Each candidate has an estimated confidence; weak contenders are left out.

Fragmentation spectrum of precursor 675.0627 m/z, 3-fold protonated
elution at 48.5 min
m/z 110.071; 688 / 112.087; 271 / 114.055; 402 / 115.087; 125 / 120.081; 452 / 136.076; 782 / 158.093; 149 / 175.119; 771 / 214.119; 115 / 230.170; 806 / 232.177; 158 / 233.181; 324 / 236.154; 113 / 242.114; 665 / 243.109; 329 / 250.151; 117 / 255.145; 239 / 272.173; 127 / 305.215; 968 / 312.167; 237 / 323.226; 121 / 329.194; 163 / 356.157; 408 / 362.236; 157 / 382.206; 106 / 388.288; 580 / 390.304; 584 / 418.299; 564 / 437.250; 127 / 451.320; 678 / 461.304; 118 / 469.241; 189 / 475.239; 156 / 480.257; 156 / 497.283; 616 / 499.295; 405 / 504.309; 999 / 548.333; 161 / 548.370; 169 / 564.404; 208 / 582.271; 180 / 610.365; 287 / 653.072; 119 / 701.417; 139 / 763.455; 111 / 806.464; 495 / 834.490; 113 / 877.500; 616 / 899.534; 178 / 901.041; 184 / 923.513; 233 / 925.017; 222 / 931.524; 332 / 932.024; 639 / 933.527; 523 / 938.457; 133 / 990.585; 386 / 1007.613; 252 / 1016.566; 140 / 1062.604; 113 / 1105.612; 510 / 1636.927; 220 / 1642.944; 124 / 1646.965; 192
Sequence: (+42.01)-AQNLK(+304.21)DLAGRLPAGPR, high, 99%
Mods: acetylation on the N-terminus and a TMTpro tag on K5 | Chemical formula: C82[13C]7H152N26[15N]2O25 | Calculated mass: 2022.1659 Da | Intensity explained: 44% | Bond coverage: 10 of 15 | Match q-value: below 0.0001 | Protein: Prohibitin-2 (PHB2, Q99623) | Location: 2-17 | Protein's organism: Homo sapiens | Stretches of unproven order: K5-D6, L7-R10, P12-A13
Fragment annotation:
112.09	imm(R-NH3)
114.06	b1
158.09	y1-NH3
175.12	y1
214.12	a2
242.11	b2
255.15	y2-NH3
272.17	y2
305.22	intact tag
312.17	y3-NH3
329.19	y3
356.16	b3
469.24	b4
480.26	y5-NH3
497.28	y5
504.31	y10++
610.37	y6
806.46	y8-NH3
877.50	y9-NH3
990.59	y10-NH3
1007.61	y10
1016.57	b6
1105.61	y11-NH3

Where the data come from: Taxonomy: Homo sapiens. Sample conditions: strain: LNCaP; material: nuclear lysate. The digest was prepared with trypsin. How were the spectra acquired? On Orbitrap Exploris 480, using HCD.